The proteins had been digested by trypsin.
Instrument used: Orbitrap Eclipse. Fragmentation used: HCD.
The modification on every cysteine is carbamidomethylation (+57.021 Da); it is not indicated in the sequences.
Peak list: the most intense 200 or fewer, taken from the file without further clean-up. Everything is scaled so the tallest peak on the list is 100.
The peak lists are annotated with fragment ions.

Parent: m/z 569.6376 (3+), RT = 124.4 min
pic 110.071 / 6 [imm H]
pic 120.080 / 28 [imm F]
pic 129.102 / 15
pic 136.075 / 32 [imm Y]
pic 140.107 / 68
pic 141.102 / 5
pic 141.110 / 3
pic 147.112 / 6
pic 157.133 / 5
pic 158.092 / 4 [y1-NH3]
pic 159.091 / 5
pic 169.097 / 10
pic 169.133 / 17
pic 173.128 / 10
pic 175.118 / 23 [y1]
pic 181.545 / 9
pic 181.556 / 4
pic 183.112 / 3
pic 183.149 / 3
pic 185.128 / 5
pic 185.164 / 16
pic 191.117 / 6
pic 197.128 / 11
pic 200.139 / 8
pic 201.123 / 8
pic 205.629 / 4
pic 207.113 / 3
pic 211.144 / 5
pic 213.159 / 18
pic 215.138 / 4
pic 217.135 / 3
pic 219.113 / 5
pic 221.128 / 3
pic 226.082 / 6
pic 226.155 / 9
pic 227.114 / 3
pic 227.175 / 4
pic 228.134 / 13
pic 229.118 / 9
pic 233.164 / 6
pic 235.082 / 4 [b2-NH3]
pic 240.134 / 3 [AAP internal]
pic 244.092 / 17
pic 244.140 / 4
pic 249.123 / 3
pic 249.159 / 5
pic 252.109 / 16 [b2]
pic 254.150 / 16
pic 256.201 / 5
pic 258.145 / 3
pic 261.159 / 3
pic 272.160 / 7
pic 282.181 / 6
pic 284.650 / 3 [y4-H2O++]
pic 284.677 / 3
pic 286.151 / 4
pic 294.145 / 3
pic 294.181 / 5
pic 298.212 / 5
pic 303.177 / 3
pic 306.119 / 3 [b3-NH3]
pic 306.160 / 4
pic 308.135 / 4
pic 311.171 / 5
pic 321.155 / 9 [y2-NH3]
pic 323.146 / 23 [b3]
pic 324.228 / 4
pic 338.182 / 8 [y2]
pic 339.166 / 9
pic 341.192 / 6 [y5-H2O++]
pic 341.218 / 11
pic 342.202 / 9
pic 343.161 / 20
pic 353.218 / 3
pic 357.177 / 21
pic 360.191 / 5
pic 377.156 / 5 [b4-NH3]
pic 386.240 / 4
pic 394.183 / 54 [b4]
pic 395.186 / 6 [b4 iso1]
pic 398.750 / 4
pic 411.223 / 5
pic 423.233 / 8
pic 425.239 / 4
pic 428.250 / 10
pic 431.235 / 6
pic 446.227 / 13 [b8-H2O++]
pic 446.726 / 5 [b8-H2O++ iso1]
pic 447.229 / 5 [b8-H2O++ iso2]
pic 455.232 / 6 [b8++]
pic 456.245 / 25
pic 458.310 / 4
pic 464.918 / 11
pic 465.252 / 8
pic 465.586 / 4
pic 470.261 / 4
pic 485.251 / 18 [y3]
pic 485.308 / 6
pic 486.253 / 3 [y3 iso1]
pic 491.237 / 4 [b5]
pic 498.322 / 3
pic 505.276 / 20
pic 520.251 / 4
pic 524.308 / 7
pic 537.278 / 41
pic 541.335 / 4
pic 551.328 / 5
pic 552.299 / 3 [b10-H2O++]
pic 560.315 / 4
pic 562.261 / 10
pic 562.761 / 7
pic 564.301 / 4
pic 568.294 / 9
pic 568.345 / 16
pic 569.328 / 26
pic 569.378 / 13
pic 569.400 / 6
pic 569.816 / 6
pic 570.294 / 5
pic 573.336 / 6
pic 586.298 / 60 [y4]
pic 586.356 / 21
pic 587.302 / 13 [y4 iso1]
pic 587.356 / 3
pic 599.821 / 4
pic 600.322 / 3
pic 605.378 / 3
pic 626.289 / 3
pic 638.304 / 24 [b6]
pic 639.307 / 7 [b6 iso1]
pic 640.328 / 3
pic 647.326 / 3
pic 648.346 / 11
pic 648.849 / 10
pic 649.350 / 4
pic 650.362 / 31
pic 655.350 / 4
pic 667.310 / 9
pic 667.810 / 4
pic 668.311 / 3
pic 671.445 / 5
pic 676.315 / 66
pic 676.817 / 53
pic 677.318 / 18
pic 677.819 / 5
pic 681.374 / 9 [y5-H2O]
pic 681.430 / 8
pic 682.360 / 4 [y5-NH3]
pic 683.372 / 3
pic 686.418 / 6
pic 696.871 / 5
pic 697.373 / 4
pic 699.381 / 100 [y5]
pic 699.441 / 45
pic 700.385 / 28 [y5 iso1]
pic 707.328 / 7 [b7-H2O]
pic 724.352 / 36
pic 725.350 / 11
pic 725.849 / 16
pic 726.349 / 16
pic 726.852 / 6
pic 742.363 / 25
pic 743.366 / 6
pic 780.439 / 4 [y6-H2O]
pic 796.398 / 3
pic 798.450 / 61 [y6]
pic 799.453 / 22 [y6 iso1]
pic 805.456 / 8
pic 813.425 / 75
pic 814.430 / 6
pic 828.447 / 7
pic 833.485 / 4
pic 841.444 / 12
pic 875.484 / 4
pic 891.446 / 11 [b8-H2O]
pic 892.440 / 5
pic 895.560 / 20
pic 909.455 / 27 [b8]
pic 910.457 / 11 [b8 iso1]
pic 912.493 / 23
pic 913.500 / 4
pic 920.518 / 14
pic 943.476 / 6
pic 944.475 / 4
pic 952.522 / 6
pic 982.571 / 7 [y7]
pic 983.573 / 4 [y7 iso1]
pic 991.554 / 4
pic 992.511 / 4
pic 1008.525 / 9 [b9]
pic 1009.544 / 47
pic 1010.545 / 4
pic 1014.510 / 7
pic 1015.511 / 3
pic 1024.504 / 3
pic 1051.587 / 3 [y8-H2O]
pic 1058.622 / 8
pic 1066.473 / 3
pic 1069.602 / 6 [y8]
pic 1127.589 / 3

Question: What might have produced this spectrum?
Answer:
  NHAAPFSK[+56.0262]VLTFYR [very likely, 90%]